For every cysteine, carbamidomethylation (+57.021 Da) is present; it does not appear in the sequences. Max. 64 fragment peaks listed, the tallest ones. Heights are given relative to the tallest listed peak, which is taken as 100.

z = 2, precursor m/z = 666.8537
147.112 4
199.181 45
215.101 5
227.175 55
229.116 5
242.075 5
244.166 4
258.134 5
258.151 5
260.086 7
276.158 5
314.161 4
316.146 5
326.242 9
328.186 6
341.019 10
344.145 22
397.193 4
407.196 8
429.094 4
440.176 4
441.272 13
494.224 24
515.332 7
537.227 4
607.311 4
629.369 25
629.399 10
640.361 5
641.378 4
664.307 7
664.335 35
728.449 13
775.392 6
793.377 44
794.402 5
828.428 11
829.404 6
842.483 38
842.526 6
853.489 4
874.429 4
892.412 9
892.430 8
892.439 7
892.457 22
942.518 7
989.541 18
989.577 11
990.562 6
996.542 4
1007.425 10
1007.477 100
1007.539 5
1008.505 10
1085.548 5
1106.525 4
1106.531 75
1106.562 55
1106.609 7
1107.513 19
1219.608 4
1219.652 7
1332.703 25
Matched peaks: 147.112 is y1; 199.181 is a2; 215.101 is internal VD; 227.175 is b2; 229.116 is internal VE; 276.158 is y2; 326.242 is b3; 328.186 is internal LVD; 397.193 is y7^2; 407.196 is y3; 441.272 is b4; 494.224 is y4; 607.311 is y5; 664.335 is y6; 793.377 is y7; 874.429 is y8-18; 892.439 is y8; 1007.477 is y9; 1106.531 is y10; 1219.608 is y11; 1332.703 is precursor
Peptide call: LLVDVEGLSMEK, 90%
Molecular formula: C58H101N13O20S; Mass error: -5.9 ppm; Backbone bonds with an ion: 11 of 11; Measured neutral mass: 1331.693 Da
Probably mixed in: DDLFNVNAGIVR (2+, m/z 666.85): 344.145 is b3; 515.332 is y5; 629.369 is y6; 842.483 is y8

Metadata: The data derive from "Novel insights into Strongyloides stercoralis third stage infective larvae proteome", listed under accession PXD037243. The sample material stems from Strongyloides stercoralis. The sample: material: infective third-stage larvae (iL3); time: 3 days agar plate culture; extract: RapiGest SF in TEAB lysate, tryptic digest. The enzyme used for digestion was trypsin. The instrument used was TripleTOF 5600.